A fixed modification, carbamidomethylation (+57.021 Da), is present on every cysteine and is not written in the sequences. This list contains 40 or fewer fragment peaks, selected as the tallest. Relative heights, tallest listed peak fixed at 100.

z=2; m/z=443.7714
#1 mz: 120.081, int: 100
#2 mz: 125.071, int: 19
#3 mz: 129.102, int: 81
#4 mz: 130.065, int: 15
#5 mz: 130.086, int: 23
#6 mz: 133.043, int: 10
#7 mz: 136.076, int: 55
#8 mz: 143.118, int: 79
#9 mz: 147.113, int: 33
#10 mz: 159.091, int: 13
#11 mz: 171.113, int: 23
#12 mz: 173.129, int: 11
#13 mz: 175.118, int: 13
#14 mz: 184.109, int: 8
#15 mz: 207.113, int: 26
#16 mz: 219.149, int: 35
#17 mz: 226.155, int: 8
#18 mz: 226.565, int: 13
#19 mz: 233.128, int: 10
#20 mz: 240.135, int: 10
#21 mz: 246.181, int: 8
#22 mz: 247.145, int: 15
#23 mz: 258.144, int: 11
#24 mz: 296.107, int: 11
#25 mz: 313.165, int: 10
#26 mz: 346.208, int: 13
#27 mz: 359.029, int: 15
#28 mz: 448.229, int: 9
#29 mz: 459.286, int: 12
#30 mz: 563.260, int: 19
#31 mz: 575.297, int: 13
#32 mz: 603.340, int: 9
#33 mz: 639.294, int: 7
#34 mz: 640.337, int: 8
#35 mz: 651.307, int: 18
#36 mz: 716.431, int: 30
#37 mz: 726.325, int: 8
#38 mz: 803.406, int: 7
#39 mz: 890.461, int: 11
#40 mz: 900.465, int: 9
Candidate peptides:
* GLGSLIAQK (confidence 0.98)
Theoretical neutral mass: 885.5284 Da | Precursor error: -0.1 ppm | Intensity explained: 35% | Bonds covered: 3 of 8 | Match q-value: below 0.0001 | From protein: Transketolase (Ferpe_1960, H9UER5) | Residues: 565-573 | Species: Fervidobacterium pennivorans | Neutral mass: 885.528 Da | Peptide ends: one end was not made by the enzyme | Order taken from the database: G1-L2, G3-I6, A7-Q8
Peak annotations: 147.113 = y1, 346.208 = y3, 716.431 = y7, 171.113 = b2, 129.102 = y1-H2O, 130.086 = y1-NH3, 258.144 = y2-NH3, 143.118 = a2

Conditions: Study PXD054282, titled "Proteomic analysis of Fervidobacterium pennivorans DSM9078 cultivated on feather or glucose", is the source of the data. Sample: Fervidobacterium pennivorans DSM 9078. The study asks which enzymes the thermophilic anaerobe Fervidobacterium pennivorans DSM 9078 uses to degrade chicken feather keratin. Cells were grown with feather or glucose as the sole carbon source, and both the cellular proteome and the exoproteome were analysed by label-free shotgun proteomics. Experimental condition: strain: DSM 9078; genome: CP003260. Proteolysis: trypsin. Acquired on Orbitrap Exploris 480.